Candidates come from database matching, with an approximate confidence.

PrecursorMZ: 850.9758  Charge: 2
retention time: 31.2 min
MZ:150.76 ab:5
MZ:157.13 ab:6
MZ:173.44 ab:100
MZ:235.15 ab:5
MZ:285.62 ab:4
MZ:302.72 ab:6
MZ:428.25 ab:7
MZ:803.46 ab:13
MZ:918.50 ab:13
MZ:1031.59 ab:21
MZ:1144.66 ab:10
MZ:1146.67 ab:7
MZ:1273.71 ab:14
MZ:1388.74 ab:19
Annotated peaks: 803.46 (y7), 918.50 (y8 +D), 1031.59 (y9 +L), 1144.66 (y10 +I), 1273.71 (y11 +E), 1388.74 (y12 +D), 428.25 (b4), 157.13 (a2)
Proposed peptide: AIKDEILDTETLALR (highly likely)
Chemical formula: C74H129N19O26
Calculated mass: 1699.9356 Da
Error: +0.8 ppm
Intensity explained: 45%
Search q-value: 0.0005
From protein: Ribosome biogenesis GTPase A (CD630_12580, Q18BC0)
Protein positions: 198-212
Organism: Clostridioides difficile
Stretches of unproven order: A1-K3, T9-R15

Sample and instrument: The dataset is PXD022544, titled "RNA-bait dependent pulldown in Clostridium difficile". The sample analysed here came from Clostridioides difficile 630. Conditions of this sample: strain: 630; material: cell lysate; extract: RNA-bait pull-down eluate (streptavidin beads). Proteins were digested with trypsin. The instrument was Orbitrap Fusion, and the fragmentation method was HCD.